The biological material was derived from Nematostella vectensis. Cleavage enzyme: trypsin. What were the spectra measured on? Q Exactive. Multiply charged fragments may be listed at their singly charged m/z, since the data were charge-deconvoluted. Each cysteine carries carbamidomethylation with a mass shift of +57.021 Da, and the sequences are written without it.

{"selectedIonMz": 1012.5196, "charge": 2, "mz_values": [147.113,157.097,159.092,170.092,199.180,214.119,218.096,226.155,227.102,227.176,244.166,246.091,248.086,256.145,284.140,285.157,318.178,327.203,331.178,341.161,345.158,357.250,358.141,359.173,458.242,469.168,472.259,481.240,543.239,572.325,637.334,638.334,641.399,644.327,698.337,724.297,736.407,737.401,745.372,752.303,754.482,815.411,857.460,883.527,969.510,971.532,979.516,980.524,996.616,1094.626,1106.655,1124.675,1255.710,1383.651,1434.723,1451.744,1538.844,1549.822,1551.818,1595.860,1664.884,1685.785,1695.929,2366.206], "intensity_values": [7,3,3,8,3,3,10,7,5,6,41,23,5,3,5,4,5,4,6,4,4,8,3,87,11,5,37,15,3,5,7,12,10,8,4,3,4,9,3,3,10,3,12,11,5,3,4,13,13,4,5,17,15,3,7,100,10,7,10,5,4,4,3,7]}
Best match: AAGDNGPWMQLELGNLLPK, 99%
PTMs: none
Chemical formula: C90H142N24O27S
Bonds covered: 11 of 18
Protein match: Acyl-CoA dehydrogenase family member 10 (NEMVEDRAFT_v1g102677, A7S305)
Protein positions: 52-70
Species: Nematostella vectensis
What each peak is:
147.11,y1
244.17,y2
357.25,y3
641.40,y6
754.48,y7
883.53,y8
996.62,y9
1124.68,y10
1255.71,y11
1538.84,y13
1595.86,y14
1383.65,b13
226.16,y2-H2O
1106.66,y10-H2O
469.17,b6-NH3
752.30,b8-NH3
285.16,internal LGN
341.16,internal GPW
543.24,internal PWMQ
159.09,W immonium